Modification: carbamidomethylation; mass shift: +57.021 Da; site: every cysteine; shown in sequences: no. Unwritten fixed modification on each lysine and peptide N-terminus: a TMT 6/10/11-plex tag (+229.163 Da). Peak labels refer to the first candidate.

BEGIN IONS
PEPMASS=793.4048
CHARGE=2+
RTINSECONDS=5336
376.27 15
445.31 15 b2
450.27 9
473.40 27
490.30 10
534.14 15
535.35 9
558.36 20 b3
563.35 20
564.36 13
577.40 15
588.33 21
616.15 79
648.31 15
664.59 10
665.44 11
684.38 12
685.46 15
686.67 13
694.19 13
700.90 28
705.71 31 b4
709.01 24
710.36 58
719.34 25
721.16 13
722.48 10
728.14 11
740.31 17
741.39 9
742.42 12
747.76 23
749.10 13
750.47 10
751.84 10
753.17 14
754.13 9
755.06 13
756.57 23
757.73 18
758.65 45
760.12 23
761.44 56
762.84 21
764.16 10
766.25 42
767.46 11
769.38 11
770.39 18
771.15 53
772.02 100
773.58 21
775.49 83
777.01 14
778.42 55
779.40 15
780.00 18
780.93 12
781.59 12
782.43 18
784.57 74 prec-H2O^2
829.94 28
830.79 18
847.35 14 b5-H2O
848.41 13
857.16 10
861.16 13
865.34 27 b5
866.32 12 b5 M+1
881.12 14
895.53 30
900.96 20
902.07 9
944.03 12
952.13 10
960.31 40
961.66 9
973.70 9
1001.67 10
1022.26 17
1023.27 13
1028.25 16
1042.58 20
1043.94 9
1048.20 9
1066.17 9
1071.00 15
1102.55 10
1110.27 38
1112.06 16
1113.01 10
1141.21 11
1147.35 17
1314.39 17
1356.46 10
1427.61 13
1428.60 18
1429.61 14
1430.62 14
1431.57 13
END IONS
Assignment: SQLFCNSFTPR
Estimated probability: 90%
Elemental formula: C67[13C]4H109N18[15N]O20S; Theoretical neutral mass: 1584.7922 Da; Backbone bonds with an ion: 4 of 10; Protein match: GATOR1 complex protein DEPDC5 (DEPDC5, O75140); Stretches of unproven order: S1-Q2, N6-R11

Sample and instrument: The sample comes from Homo sapiens. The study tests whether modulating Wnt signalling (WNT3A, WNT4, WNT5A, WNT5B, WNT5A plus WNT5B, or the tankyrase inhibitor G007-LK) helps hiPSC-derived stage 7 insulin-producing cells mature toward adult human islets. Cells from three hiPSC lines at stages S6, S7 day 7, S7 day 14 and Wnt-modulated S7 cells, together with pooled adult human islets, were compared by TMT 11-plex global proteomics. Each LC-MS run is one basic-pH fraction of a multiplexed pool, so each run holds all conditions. Sample details: run type: fraction series; material: hiPSC-derived pancreatic endocrine cells and adult pancreatic islets (mixed in TMT pool); extract: basic pH reversed-phase peptide fraction. The proteins had been digested by trypsin. Fragmentation: CID; instrument: Orbitrap Fusion. Expect fragment mass errors of up to 0.5 m/z.